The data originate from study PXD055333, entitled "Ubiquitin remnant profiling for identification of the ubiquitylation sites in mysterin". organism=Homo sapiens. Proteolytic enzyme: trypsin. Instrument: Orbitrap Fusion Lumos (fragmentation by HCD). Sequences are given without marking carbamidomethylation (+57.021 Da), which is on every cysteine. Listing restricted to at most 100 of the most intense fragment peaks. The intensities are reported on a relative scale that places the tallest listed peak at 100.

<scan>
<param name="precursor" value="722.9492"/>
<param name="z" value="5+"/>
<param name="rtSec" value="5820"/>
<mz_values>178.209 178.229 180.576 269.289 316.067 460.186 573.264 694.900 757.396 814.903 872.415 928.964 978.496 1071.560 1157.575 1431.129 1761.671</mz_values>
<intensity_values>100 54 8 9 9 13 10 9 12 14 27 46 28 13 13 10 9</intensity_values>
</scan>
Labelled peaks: 1071.560 = y7, 757.396 = y11 2+, 814.903 = y12 2+, 872.415 = y13 2+, 928.964 = y14 2+, 978.496 = y15 2+, 1157.575 = y18 2+, 460.186 = b4, 573.264 = b5
Interpretation: IEGCIIGFDEYMNLVLDDAEEIHSK[+114.0429]TK[+114.0429]SR (prob. 35%)
Measured neutral mass: 3609.710 Da